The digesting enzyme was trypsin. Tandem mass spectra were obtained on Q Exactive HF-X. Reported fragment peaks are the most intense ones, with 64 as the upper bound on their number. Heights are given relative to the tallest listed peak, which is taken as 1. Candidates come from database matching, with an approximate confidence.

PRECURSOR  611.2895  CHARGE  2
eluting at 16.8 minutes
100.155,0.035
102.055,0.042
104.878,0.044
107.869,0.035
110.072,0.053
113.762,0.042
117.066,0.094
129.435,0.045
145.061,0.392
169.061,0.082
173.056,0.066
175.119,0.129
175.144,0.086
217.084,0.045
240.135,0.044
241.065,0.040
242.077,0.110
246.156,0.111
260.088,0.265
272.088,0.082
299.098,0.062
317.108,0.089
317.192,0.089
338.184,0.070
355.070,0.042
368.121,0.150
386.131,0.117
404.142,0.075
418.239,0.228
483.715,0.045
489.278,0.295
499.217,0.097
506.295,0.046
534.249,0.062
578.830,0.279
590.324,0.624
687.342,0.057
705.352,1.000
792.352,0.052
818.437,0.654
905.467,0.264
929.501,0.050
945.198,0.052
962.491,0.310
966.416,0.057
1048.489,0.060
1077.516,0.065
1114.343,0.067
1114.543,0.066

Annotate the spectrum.
705.352 [y7] | 818.437 [y8] | 590.324 [y6] | 145.061 [b2] | 962.491 [y10] | 489.278 [y5] | 260.088 [b3] | 905.467 [y9] | 418.239 [y4] | 175.119 [y1] | 386.131 [b5-H2O] | 246.156 [y2] | 242.077 [b3-H2O] | 499.217 [b6-H2O] | 117.066 [a2] | 317.192 [y3] | 317.108 [b4] | 404.142 [b5] | 173.056 [internal GD] | 1077.516 [y11] | 299.098 [b4-H2O] | 687.342 [y7-H2O] | 217.084 [internal DT]

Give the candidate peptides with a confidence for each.
SGDGSLDTATAAR, probability 99%

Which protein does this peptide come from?
4-hydroxy-tetrahydrodipicolinate synthase (dapA, P9WP25, Mycobacterium tuberculosis), residues 24 to 36.